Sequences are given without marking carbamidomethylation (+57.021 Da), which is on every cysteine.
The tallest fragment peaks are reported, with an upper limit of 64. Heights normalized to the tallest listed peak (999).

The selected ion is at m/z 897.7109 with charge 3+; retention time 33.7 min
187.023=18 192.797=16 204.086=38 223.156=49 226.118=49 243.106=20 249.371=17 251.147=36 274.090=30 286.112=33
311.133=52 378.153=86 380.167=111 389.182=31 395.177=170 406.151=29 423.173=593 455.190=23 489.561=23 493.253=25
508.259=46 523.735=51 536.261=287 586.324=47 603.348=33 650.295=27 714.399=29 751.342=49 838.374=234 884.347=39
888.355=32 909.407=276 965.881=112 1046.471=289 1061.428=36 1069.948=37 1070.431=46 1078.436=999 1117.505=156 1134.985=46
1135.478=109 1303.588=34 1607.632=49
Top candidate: [+43.0058]-NQHIPQYCGSCWAHASTSAMADR (confidence 85%) / anything else (confidence 15%)
Chemical formula: C110H163N37O37S3; Calculated monoisotopic mass: 2690.1173 Da; Error: -2.4 ppm; Intensity explained: 81%; Bond coverage: 12 of 22; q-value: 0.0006; From protein: Cathepsin Z (CTSZ, Q9UBR2); Location: 82-104; Neutral mass: 2690.111 Da; Residues the ladder does not order: N1-Q2, P5-Q6, C8-C11, S18-R23
Fragment annotation:
- 226.118: internal PQ
- 286.112: b2+
- 389.182: internal PQY
- 395.177: a3+
- 406.151: b3-NH3+
- 423.173: b3+
- 508.259: a4+
- 523.735: y10++
- 536.261: b4+
- 650.295: y6+
- 751.342: y7+
- 838.374: y8+
- 884.347: y16++
- 909.407: y9+
- 965.881: y17++
- 1046.471: y10+
- 1078.436: y19++
- 1117.505: y11+
- 1134.985: y20++
- 1135.478: y20++ iso1
- 1303.588: y12+

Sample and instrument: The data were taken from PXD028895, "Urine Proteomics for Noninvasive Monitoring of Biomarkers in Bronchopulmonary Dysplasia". The biological source of the sample is Homo sapiens. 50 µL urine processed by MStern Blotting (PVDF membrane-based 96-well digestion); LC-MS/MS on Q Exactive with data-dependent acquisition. Conditions of this sample: material: urine; time: within 72 hours of birth; extract: MStern Blotting tryptic digest. The proteins underwent trypsin digestion. Recorded with HCD fragmentation (instrument: Q Exactive).